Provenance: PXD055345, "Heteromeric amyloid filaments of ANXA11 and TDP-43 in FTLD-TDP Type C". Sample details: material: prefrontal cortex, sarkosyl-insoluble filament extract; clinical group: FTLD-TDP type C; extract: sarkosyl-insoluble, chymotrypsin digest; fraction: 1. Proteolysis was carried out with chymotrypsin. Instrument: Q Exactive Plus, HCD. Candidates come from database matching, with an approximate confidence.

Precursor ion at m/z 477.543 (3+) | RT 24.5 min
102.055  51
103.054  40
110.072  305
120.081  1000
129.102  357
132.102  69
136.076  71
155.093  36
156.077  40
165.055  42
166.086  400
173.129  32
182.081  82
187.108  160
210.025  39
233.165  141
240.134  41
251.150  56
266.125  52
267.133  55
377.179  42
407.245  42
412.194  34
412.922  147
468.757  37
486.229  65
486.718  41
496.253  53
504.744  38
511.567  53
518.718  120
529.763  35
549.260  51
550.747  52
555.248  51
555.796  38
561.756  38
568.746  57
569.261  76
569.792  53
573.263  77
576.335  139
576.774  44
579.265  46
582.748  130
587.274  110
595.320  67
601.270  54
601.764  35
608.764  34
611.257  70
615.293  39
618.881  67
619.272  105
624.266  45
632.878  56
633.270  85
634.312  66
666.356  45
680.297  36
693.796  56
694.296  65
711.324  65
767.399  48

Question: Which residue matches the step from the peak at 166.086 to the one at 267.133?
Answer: The spacing of 101.047 matches threonine (T), whose residue mass is 101.048.

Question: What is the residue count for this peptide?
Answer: The peptide has 11 residues.

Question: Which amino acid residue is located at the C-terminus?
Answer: Phenylalanine, i.e. F.

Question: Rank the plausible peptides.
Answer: DVRDSM(+15.99)C(+57.02)RQTF (confidence 0.99)

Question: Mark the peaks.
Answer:
166.086	y1
267.133	y2
711.324	y5
608.764	y9 2+
486.229	b4
573.263	b5
518.718	b8 2+
582.748	b9 2+
633.270	b10 2+
377.179	y3-H2O
694.296	y5-NH3
555.248	b5-H2O
624.266	b10-H2O 2+
187.108	a2
120.081	immonium F

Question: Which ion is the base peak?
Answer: You are looking at immonium F at m/z 120.081, which corresponds to the immonium ion of phenylalanine.